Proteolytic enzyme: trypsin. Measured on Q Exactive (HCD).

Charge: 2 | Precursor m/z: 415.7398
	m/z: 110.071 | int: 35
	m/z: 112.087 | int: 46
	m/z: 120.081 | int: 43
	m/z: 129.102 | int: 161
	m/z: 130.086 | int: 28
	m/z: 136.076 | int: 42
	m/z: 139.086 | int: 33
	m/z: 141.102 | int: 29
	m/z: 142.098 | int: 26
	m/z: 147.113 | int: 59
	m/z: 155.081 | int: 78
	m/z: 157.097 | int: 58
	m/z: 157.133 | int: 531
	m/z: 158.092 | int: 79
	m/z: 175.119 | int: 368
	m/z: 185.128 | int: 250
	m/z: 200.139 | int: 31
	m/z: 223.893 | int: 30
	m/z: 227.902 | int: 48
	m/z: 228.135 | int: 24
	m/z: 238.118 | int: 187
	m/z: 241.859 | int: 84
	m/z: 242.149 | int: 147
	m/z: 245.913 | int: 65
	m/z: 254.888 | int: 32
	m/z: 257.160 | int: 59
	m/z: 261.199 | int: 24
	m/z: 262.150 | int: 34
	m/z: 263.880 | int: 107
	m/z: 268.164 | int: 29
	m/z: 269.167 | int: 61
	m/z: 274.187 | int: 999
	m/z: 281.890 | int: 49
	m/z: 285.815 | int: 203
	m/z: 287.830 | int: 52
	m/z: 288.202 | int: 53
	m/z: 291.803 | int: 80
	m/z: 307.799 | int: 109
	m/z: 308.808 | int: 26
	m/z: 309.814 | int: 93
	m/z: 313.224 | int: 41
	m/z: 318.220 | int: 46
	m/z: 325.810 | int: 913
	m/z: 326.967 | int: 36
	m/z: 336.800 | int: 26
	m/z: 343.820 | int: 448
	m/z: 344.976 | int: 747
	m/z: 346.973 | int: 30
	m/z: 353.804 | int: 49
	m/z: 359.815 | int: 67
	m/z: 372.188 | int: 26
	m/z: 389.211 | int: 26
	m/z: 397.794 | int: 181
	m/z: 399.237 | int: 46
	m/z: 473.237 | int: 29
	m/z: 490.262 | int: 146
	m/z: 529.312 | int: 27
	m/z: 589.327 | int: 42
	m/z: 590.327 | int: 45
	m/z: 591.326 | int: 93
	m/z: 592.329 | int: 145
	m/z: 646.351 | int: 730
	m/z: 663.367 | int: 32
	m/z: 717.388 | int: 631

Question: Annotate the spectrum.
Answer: imm. R-NH3 at 112.087, GV-CO internal at 129.102, GV internal at 157.097, a2+ at 157.133, y1-NH3+ at 158.092, y1+ at 175.119, b2+ at 185.128, AGV internal at 228.135, b3+ at 242.149, y2-NH3+ at 257.160, y2+ at 274.187, y3-NH3+ at 372.188, y3+ at 389.211, y4-NH3+ at 473.237, y4+ at 490.262, y5+ at 589.327, y6+ at 646.351, y7+ at 717.388

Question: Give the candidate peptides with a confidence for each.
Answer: IAGVTDVR
Confidence: 99%

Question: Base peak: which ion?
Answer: The ion observed at m/z 274.187 is y2+. It represents the last 2 residues (VR), charge 1+.